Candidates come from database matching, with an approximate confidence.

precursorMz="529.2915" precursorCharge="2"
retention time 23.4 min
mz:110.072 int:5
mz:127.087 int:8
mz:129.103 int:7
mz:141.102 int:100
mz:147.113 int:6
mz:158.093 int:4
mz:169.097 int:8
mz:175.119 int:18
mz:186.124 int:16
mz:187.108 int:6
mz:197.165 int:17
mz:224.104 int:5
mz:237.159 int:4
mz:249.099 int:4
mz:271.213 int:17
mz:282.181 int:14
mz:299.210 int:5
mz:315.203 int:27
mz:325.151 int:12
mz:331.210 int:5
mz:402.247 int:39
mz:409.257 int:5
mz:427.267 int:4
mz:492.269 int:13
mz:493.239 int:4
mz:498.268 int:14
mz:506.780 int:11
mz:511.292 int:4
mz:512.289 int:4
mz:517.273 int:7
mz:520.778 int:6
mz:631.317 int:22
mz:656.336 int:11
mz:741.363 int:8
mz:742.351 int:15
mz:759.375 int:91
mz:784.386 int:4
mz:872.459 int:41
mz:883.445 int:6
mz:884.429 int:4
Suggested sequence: K[+57.0215]IQNDAGVR
Estimated confidence: 60%
Not ruled out: [+57.0215]-KIQNDAGVR 30%
Precursor neutral mass: 1056.568 Da
Marked peaks, assuming the first:
y1 175.119
y3 331.210
y4 402.247
y5 517.273
y6 631.317
y7 759.375
y8 872.459
b2 299.210
b3 427.267
b5 656.336
y1-NH3 158.093
y7-H2O 741.363
y7-NH3 742.351
b2-NH3 282.181
b3-H2O 409.257
a2 271.213
parent-NH3^2 520.778

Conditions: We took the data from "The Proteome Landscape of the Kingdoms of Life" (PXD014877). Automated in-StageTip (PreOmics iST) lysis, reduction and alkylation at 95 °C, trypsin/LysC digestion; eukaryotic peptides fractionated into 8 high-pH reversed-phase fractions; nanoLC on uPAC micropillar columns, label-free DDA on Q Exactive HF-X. Proteins were proteolysed with trypsin. The experiment used HCD for fragmentation.